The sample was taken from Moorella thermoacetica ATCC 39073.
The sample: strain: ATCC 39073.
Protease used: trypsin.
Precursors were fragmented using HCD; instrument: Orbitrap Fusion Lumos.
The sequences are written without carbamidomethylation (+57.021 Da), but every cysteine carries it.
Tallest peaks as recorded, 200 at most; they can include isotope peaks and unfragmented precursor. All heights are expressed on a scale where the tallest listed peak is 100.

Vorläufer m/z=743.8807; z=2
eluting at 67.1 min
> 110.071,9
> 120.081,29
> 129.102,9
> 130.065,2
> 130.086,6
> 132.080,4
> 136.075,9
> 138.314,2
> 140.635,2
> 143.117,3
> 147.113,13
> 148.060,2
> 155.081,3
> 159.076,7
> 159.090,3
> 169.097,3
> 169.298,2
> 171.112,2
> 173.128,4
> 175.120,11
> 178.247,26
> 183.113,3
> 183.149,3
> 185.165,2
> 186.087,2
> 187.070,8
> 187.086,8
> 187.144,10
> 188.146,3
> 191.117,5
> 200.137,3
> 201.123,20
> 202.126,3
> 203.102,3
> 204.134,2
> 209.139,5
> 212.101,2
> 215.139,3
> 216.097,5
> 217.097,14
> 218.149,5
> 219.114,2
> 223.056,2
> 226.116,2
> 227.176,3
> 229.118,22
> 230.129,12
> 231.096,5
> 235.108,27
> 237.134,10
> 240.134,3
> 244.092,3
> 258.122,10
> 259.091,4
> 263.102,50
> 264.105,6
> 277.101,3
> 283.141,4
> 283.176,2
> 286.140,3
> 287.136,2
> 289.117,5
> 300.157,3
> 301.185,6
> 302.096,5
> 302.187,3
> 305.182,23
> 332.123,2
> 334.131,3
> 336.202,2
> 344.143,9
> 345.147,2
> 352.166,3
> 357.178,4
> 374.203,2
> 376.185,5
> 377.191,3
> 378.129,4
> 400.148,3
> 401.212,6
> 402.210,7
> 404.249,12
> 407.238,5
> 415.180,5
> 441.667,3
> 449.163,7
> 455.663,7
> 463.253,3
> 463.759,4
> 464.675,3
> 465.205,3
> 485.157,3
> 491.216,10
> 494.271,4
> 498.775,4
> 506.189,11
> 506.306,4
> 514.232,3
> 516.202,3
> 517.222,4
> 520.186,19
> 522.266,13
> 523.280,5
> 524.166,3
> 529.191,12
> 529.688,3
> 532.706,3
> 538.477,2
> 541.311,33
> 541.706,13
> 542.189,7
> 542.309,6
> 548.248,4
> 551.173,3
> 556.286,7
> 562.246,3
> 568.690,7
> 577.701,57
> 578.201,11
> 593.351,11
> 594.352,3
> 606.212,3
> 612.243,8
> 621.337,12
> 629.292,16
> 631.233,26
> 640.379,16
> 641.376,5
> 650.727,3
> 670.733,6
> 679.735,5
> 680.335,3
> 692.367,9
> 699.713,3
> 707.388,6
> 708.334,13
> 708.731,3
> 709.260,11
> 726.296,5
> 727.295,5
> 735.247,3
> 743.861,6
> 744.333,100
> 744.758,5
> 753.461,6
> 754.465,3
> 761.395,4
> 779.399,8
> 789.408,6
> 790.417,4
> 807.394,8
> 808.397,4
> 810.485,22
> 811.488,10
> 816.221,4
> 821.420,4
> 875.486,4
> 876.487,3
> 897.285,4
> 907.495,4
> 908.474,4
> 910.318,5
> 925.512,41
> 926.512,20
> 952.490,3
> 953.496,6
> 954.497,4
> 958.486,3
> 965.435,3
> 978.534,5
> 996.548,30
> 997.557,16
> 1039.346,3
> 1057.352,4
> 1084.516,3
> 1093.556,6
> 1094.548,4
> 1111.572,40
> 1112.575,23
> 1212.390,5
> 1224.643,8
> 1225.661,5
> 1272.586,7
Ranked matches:
1. FDIDAN(deam)GIVHVSAK: almost certain, 99%
Modifications: deamidation on N6; Molecular formula: C66H103N17O22; Monoisotopic mass: 1485.7464 Da; Precursor error: +0.3 ppm; Matched intensity: 43%; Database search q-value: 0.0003; Neutral mass: 1485.747 Da
Assignments: 147.113 [y1]; 218.149 [y2]; 305.182 [y3]; 404.249 [y4]; 541.311 [y5]; 640.379 [y6]; 753.461 [y7]; 810.485 [y8]; 925.512 [y9]; 463.253 [y9^2]; 996.548 [y10]; 498.775 [y10^2]; 1111.572 [y11]; 556.286 [y11^2]; 1224.643 [y12]; 263.102 [b2]; 376.185 [b3]; 491.216 [b4]; 562.246 [b5]; 129.102 [y1-18]; 130.086 [y1-17]; 200.137 [y2-18]; 201.123 [y2-17]; 907.495 [y9-18]; 908.474 [y9-17]; 978.534 [y10-18]; 1093.556 [y11-18]; 235.108 [a2]; 143.117 [int. GI-28]; 159.076 [int. SA]; 171.112 [int. GI]; 187.070 [int. DA]; 209.139 [int. VH-28]; 229.118 [int. DI]; 237.134 [int. VH]; 244.092 [int. AN(deam)G]; 286.140 [int. N(deam)GI]; 300.157 [int. IDA]; 302.096 [int. DAN(deam)]; 336.202 [int. VHV]; 344.143 [int. DID]; 357.178 [int. AN(deam)GI]; 407.238 [int. GIVH]; 415.180 [int. DIDA]; 110.071 [imm. H]; 120.081 [imm. F]; 202.126 [y2-17 isotope]; 264.105 [b2 isotope]; 345.147 [int. DID isotope]; 542.309 [y5 isotope]; 641.376 [y6 isotope]; 754.465 [y7 isotope]; 811.488 [y8 isotope]; 926.512 [y9 isotope]; 997.557 [y10 isotope]; 1112.575 [y11 isotope]